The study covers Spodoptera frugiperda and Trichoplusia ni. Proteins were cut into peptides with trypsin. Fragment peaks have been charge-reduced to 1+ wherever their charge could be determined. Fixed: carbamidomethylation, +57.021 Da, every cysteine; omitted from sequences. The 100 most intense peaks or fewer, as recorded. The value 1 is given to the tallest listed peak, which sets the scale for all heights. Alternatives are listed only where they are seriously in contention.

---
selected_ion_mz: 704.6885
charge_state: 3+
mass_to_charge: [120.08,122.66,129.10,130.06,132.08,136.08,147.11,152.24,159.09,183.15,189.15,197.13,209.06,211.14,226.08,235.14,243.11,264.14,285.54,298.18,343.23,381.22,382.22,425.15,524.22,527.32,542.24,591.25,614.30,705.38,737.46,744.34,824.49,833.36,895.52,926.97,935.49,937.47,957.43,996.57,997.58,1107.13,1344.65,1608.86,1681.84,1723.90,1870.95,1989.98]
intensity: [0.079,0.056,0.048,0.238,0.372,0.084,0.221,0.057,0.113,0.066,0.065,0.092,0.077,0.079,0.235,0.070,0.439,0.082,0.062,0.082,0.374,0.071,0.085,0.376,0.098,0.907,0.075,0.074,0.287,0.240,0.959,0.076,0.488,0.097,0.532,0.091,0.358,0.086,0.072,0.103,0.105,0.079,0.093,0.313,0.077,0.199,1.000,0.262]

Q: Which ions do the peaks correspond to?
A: y1 147.11, y3 343.23, y5 527.32, y7 737.46, y8 824.49, y9 895.52, y10 996.57, y17^2 935.49, b2 243.11, b7 833.36, y1-H2O 129.10, y17-NH3^2 926.97, b2-NH3 226.08, int PL-CO 183.15, int PV 197.13, int PL 211.14, int SPL 298.18, imm F 120.08, imm W 159.09

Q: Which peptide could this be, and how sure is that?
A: NQFN[Deamidated]GRDPWTASPLPSPVK - probable, 90%

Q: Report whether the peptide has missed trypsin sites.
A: 1, on the C-terminal side of R6.